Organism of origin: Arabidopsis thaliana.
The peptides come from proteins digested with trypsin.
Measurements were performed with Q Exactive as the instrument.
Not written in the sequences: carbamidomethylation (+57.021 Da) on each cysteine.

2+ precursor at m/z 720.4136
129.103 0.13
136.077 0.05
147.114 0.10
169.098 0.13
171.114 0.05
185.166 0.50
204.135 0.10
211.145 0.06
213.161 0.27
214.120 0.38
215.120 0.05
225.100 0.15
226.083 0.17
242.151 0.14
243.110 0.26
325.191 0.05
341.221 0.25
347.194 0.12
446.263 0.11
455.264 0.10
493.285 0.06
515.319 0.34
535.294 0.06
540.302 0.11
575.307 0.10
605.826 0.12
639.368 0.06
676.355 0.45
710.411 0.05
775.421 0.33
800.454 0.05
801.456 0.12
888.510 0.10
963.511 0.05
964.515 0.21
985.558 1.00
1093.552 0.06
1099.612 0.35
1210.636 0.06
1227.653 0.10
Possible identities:
1. VLQNPIVTEVAEK - 99%
Modifications: none
Formula: C64H110N16O21
Calculated mass: 1438.8031 Da
Matched intensity: 70%
Backbone bonds with an ion: 10 of 12
Observed mass: 1438.813 Da
Residues the ladder does not order: V1-L2, A11-E12
What each peak is: [(129.103, "y1-H2O"), (147.114, "y1"), (171.114, "VA internal"), (185.166, "a2"), (211.145, "PI internal"), (213.161, "b2"), (242.151, "LQ internal"), (243.110, "QN internal"), (325.191, "NPI internal"), (341.221, "b3"), (347.194, "y3"), (446.263, "y4"), (455.264, "b4"), (493.285, "y9++"), (535.294, "b5-NH3"), (540.302, "PIVTE internal"), (575.307, "y5"), (605.826, "y11-NH3++"), (676.355, "y6"), (775.421, "y7"), (888.510, "y8"), (985.558, "y9"), (1099.612, "y10"), (1210.636, "y11-NH3")]